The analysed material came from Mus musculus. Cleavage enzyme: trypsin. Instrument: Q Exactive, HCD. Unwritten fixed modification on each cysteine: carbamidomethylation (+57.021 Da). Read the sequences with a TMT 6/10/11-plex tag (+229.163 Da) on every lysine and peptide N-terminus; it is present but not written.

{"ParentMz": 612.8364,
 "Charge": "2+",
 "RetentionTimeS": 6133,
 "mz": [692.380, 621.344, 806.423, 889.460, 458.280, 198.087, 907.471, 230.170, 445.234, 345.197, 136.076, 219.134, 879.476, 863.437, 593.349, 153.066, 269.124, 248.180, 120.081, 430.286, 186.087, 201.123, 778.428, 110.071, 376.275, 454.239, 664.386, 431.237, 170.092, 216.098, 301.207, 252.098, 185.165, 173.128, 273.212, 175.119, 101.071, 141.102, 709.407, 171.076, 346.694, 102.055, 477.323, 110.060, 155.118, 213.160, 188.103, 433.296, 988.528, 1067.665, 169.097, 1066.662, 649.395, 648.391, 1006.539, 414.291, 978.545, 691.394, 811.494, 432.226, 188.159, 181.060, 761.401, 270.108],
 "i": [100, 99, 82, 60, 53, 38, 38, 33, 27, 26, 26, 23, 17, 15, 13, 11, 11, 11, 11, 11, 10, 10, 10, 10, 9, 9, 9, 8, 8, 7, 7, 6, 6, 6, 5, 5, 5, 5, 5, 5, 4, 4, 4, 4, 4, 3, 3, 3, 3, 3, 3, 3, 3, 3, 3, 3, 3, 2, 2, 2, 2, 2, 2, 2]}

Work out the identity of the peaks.
219.134 y2 | 345.197 b1 | 458.280 b2 | 621.344 b3 | 692.380 b4 | 806.423 b5 | 907.471 b6 | 1006.539 b7 | 201.123 y2-18 | 889.460 b6-18 | 988.528 b7-18 | 430.286 a2 | 593.349 a3 | 664.386 a4 | 778.428 a5 | 879.476 a6 | 978.545 a7 | 185.165 int(VL-28) | 186.087 int(AN) | 188.103 int(NT-28) | 198.087 int(NT-18) | 213.160 int(VL) | 216.098 int(NT) | 136.076 Imm-Y | 230.170 intact tag

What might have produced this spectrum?
DLYANTVLS
Estimated confidence: 0.99